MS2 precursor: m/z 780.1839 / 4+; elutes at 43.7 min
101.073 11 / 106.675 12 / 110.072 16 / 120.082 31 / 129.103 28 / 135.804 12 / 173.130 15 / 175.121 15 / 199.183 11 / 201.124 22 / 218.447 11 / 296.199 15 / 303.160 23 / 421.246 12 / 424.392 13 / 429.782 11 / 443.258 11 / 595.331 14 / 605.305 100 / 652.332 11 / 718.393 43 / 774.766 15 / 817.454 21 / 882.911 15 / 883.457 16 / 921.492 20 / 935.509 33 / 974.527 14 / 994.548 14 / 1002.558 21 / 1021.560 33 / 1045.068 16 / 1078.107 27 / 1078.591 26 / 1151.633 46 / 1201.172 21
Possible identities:
1. LSLPVLAVRPFNHIGPGQAEGFVIPDFAR, probability 90%
Modified residues: none
Chemical formula: C146H225N39O37
Precursor mass error: +4.5 ppm
Share of listed intensity explained: 49%
Backbone bonds with an ion: 7 of 28
Protein: GDP-6-deoxy-D-mannose reductase (DEACI_0201, A0A8S0Y1K7)
Residues: 241-269
Protein's organism: Acididesulfobacillus acetoxydans
Explained peaks:
101.073 11 Imm-Q / 106.675 12 ? / 110.072 16 Imm-H / 120.082 31 Imm-F / 129.103 28 ? / 135.804 12 ? / 173.130 15 a2 / 175.121 15 y1 / 199.183 11 ? / 201.124 22 b2 / 218.447 11 ? / 296.199 15 b3-H2O / 303.160 23 y5 2+ / 421.246 12 ? / 424.392 13 ? / 429.782 11 ? / 443.258 11 ? / 595.331 14 ? / 605.305 100 y5 / 652.332 11 ? / 718.393 43 y6 / 774.766 15 ? / 817.454 21 y7 / 882.911 15 ? / 883.457 16 ? / 921.492 20 ? / 935.509 33 y26 3+ / 974.527 14 ? / 994.548 14 ? / 1002.558 21 ? / 1021.560 33 y9 / 1045.068 16 ? / 1078.107 27 ? / 1078.591 26 ? / 1151.633 46 ? / 1201.172 21 ?

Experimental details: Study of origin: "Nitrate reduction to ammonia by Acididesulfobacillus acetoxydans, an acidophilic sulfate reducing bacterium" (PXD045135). The sample is from Acididesulfobacillus acetoxydans. Experimental condition: strain: DSM 29876; material: cells; medium: anoxic basal medium with glycerol and yeast extract; time: mid-exponential phase; treatment: nitrate as electron acceptor (20 mM nitrate). The enzyme used for digestion was trypsin. Acquired on Orbitrap Exploris 480 with HCD.